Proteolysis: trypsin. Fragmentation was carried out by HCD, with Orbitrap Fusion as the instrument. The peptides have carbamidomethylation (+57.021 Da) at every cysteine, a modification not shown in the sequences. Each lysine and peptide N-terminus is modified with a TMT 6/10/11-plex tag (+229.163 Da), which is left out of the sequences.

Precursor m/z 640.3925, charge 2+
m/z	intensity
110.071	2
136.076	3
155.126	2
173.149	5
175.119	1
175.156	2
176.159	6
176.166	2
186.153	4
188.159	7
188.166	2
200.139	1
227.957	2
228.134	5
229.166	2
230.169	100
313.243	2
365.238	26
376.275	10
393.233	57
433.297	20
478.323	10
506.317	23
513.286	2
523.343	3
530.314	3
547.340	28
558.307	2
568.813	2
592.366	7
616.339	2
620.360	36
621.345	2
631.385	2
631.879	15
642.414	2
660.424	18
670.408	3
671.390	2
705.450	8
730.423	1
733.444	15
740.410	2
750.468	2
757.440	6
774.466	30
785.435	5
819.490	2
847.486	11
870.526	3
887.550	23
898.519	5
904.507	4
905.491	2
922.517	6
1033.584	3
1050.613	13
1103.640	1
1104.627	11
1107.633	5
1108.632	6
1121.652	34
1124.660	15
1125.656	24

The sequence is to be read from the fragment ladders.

A neutral mass of 1278.770 Da follows from the precursor at m/z 640.3925 with charge 2+.

y series, read from the C-terminus, starting from water plus a proton (19.018):
y1 376.275: +357.257 = K(+229.16)
y2 433.297: +57.022 = G
y3 547.340: +114.043 = N
y4 660.424: +113.084 = L/I
y5 774.466: +114.042 = N
y6 887.550: +113.084 = L/I
Gap from the last y ion to MH+: 392.23 = Y with the terminal +229.16

b fragments, read from the N-terminus, starting with one proton (1.007):
b1 393.233: +392.226 = Y with the terminal +229.16
b2 506.317: +113.084 = L/I
b3 620.360: +114.043 = N
b4 733.444: +113.084 = L/I
b5 847.486: +114.042 = N
b6 904.507: +57.021 = G
Spacing between the final b ion and MH+ minus water: 357.26 = K(+229.16)

The peptide comes out as YINLNGK, calculated mass 1278.770 Da. These steps cannot tell L from I.

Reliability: 99%
Peak labels:
cleaved tag: 230.169
b1: 393.233
b3: 620.360
y5: 774.466
y3: 547.340
a1: 365.238
b2: 506.317
y6: 887.550
y2: 433.297
y4: 660.424
precursor-NH3 2+: 631.879
b4: 733.444
b5: 847.486
y1: 376.275
a2: 478.323
a4: 705.450
a3: 592.366
y5-NH3: 757.440
int IN: 228.134
b6: 904.507
y6-NH3: 870.526
Imm-Y: 136.076
y3-NH3: 530.314
a5: 819.490
precursor-H2O 2+: 631.385
y4-H2O: 642.414
int IN-CO: 200.139